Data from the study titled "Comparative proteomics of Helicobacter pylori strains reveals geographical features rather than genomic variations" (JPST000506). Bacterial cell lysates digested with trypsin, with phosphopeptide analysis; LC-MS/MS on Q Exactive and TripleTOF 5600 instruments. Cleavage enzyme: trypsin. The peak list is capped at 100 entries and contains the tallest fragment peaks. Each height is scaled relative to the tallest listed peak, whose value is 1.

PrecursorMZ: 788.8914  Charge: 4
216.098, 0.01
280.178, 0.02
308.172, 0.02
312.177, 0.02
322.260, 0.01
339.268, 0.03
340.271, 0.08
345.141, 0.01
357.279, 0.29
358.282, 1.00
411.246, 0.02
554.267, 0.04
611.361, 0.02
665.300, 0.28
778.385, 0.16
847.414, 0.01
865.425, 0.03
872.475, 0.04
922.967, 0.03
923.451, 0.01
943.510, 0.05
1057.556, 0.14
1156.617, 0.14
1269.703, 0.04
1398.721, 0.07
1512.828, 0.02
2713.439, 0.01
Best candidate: [Carbamidomethyl]-HIDNQISQESVDSMIEIVNANFSLVHR [leaning, 65%] or H[Carbamidomethyl]IDNQISQESVDSMIEIVNANFSLVHR [doubtful, 10%]
Localization is not certain.
Peak assignments, assuming the first:
312.177 y2+
411.246 y3+
611.361 y5+
872.475 y7+
943.510 y8+
1057.556 y9+
1156.617 y10+
1269.703 y11+
922.967 y16++
308.172 b2+
665.300 b5+
778.385 b6+
865.425 b7+
847.414 b7-H2O+
280.178 a2+
216.098 internal SQ
345.141 internal SQE